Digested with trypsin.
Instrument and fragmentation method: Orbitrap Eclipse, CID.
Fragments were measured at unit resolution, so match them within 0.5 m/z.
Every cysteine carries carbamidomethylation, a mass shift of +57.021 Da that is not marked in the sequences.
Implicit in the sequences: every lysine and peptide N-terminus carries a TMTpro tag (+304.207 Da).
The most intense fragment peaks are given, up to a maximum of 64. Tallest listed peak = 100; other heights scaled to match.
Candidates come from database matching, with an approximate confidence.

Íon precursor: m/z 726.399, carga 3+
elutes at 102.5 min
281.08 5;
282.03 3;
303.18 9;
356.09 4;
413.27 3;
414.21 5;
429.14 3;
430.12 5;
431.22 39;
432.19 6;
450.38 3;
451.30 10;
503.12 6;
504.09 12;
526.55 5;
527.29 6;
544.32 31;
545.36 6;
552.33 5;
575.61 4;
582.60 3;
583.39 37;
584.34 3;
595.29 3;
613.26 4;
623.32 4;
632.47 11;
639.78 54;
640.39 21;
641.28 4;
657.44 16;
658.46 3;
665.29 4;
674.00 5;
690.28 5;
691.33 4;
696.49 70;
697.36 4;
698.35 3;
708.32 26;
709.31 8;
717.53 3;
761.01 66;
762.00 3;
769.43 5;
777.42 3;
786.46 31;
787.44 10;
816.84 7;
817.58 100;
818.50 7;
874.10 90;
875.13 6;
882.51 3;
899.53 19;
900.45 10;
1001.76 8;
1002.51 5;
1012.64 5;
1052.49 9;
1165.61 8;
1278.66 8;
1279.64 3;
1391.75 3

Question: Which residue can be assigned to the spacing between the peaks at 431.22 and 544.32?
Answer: The two peaks differ by 113.10; this matches leucine or isoleucine (L/I), residue mass 113.08.

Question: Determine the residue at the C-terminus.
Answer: R, arginine.

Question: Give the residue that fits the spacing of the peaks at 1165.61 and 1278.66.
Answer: Gap 113.05: leucine or isoleucine (L/I), residue mass 113.08.

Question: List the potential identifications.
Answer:
  LTEECDLLIEIIQQR (almost certain)

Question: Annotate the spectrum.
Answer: y2 303.18, y3-H2O 413.27, y3-NH3 414.21, y3 431.22, y3 isotope 432.19, y7++ 450.38, y4-NH3 527.29, y4 544.32, y4 isotope 545.36, b7++ 583.39, b8++ 639.78, y5 657.44, y5 isotope 658.46, b9++ 696.49, b10++ 761.01, y6-NH3 769.43, b4 777.42, y6 786.46, y6 isotope 787.44, b11++ 817.58, b12++ 874.10, y7-NH3 882.51, y7 899.53, y7 isotope 900.45, y8 1012.64, b6 1052.49, b7 1165.61, b8 1278.66, b8 isotope 1279.64, b9 1391.75

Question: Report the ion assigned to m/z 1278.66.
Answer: Assignment for m/z 1278.66: b8, i.e. the first 8 residues (LTEECDLL), charge 1+.

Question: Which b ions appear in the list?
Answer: b4, b6, b7, b8, b9, b10, b11 and b12.